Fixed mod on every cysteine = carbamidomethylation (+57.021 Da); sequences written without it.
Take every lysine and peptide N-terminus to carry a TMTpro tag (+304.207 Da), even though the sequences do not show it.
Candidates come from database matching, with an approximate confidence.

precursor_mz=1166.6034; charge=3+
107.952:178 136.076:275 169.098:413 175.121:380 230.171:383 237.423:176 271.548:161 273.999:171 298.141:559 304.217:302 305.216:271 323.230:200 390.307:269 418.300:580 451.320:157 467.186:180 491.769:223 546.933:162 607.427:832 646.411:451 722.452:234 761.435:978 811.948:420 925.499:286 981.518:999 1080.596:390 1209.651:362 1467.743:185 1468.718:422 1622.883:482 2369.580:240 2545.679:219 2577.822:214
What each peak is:
y1 175.12
y2 607.43
y2^2 304.22
b1 418.30
b3 646.41
b4 761.44
b6 981.52
b7 1080.60
b8 1209.65
b10 1467.74
a1 390.31
int. PA 169.10
int. EPA 298.14
imm. Y 136.08
cleaved tag 305.22
Candidate: LIDDYGVEEEPAELPEGTSLTVDNKR [medium]; LIDDYGVEEEPAELPEGTSLTVNDKR [very low]
The order of two neighbouring residues is in doubt.
Measured neutral mass: 3496.788 Da

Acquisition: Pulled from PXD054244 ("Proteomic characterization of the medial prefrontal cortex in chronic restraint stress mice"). The sample was taken from Mus musculus. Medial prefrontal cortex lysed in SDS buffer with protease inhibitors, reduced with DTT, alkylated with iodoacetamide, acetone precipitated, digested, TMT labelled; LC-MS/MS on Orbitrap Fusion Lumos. Experimental condition: material: medial prefrontal cortex. The peptides come from proteins digested with trypsin. The instrument was Orbitrap Fusion Lumos.